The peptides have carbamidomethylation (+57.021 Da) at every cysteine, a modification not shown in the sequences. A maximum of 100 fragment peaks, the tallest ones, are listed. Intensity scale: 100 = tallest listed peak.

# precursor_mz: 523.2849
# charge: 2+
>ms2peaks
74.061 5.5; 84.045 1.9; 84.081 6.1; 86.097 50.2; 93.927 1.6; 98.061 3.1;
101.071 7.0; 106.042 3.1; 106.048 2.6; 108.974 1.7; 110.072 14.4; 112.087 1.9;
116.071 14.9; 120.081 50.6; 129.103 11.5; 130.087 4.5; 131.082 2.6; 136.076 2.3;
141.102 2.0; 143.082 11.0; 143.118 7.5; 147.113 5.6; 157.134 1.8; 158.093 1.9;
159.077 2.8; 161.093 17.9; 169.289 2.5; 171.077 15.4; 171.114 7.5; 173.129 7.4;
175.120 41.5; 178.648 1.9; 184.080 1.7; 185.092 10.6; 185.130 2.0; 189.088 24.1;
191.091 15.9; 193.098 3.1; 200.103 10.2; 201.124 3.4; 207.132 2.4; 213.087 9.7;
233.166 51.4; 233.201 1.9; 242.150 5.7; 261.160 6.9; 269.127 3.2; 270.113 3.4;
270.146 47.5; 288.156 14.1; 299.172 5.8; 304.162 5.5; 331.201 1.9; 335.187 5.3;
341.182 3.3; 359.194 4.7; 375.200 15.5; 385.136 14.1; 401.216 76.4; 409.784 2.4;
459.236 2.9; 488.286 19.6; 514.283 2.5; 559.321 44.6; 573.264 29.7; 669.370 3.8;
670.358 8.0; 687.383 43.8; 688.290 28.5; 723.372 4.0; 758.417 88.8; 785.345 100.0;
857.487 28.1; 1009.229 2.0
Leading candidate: STVAQALAER
ID confidence: 99%
Modifications: none
Elemental formula: C43H76N14O16
Calculated monoisotopic mass: 1044.5564 Da
Error: -1.1 ppm
Matched intensity: 51%
Bonds covered: 8 of 9
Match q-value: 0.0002
Protein match: Chloramphenicol phosphotransferase-like protein (SRIMR7_35090, A0ABY3ZDB9)
Location: 34-43
Taxon: Streptomyces rimosus
Measured neutral mass: 1044.555 Da
Residues whose order the peaks leave open: S1-T2
Peaks accounted for:
m/z 175.120: y1
m/z 304.162: y2
m/z 375.200: y3
m/z 488.286: y4
m/z 559.321: y5
m/z 687.383: y6
m/z 758.417: y7
m/z 857.487: y8
m/z 189.088: b2
m/z 288.156: b3
m/z 359.194: b4
m/z 158.093: y1-NH3
m/z 669.370: y6-H2O
m/z 670.358: y6-NH3
m/z 335.187: y6-H2O^2+
m/z 171.077: b2-H2O
m/z 270.146: b3-H2O
m/z 341.182: b4-H2O
m/z 161.093: a2
m/z 331.201: a4
m/z 514.283: precursor-H2O^2+
m/z 143.118: int. VA-CO
m/z 157.134: int. AL-CO
m/z 171.114: int. VA
m/z 173.129: int. TV-CO
m/z 185.130: int. AL
m/z 200.103: int. AQ
m/z 201.124: int. TV
m/z 299.172: int. VAQ
m/z 74.061: T immonium
m/z 84.045: E-H2O immonium
m/z 86.097: L/I immonium
m/z 101.071: Q immonium
m/z 112.087: R-NH3 immonium

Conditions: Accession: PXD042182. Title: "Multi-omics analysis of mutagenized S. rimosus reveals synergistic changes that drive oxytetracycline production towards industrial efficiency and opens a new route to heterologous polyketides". Sample species: Streptomyces rimosus subsp. rimosus. Digested with trypsin. Acquired on Q Exactive HF. Note that fragments of known charge are reported as if singly charged.